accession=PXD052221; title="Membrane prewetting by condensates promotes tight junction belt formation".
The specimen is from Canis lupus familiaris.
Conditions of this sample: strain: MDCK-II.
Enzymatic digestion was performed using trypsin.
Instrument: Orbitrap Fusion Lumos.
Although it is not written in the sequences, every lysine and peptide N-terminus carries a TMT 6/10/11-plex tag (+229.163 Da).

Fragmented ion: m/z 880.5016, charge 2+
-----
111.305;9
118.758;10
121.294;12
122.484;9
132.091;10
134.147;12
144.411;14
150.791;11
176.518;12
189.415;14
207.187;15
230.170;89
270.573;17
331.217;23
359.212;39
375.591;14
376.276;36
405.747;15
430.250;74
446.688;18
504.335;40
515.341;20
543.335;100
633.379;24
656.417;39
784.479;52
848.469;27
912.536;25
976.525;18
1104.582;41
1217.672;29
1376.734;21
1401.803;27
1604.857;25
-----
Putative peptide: EALIQQSQEQK
Match probability: 0.99
Chemical formula: C70[13C]8H132N18[15N]2O25; Mass error: +0.3 ppm; Intensity explained: 75%; Bonds covered: 9 of 10; Source protein: Coiled-coil domain containing 91 (CCDC91, A0A8C0Z1A2); Species: Canis lupus; Neutral mass: 1758.989 Da
Annotated peaks: 543.335 -> b3, 230.170 -> whole tag, 430.250 -> b2, 784.479 -> b5, 1104.582 -> y7, 504.335 -> y2, 656.417 -> b4, 359.212 -> b1, 376.276 -> y1, 1217.672 -> y8, 1401.803 -> y10, 848.469 -> y5, 912.536 -> b6, 633.379 -> y3, 331.217 -> a1, 515.341 -> a3, 976.525 -> y6